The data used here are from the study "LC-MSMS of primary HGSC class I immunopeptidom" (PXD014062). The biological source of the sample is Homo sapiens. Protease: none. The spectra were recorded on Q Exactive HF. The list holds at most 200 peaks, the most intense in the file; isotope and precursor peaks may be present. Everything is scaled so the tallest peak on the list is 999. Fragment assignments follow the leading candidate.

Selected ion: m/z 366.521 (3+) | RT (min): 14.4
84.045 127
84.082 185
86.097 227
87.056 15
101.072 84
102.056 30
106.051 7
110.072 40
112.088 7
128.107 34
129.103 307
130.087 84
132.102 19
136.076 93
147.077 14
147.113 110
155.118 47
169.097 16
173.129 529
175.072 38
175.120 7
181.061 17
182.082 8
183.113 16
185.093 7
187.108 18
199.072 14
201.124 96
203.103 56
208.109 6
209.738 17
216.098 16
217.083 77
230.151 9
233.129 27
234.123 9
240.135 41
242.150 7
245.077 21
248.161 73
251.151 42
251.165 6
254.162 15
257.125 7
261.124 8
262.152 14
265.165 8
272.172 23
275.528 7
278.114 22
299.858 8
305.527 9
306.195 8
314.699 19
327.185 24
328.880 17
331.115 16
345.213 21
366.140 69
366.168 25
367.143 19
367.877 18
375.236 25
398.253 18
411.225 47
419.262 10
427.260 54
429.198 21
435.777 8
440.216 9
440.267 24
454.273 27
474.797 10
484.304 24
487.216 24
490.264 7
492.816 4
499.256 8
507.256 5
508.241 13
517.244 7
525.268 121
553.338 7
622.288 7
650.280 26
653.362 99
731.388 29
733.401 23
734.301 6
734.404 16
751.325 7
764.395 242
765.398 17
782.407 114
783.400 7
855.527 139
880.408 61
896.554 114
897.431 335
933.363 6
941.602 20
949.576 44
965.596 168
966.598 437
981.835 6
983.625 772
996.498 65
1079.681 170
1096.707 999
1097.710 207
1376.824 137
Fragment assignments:
* 84.045 = imm(E-18)
* 84.082 = imm(K-17)
* 87.056 = imm(N)
* 102.056 = imm(E)
* 129.103 = y1-18
* 130.087 = y1-17
* 136.076 = imm(Y)
* 147.113 = y1
* 173.129 = a2
* 183.113 = b2-18
* 201.124 = b2
* 230.151 = y2-18
* 248.161 = y2
* 327.185 = y5^2
* 411.225 = y3
* 440.216 = y7-18^2
* 487.216 = internal DEKN
* 507.256 = y4-18
* 508.241 = y4-17
* 525.268 = y4
* 653.362 = y5
* 764.395 = y6-18
* 765.398 = y6-18 13C
* 782.407 = y6
* 880.408 = y7-17
* 897.431 = y7
* 996.498 = y8
Hits:
1. TVDEKNYTK | almost certain, 99%
Modifications: none
Calculated mass: 1096.5401 Da
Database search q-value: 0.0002
Protein: Acireductone dioxygenase (ADI1, Q9BV57)
Species: Homo sapiens
Neutral mass: 1096.541 Da
Residues the ladder does not order: none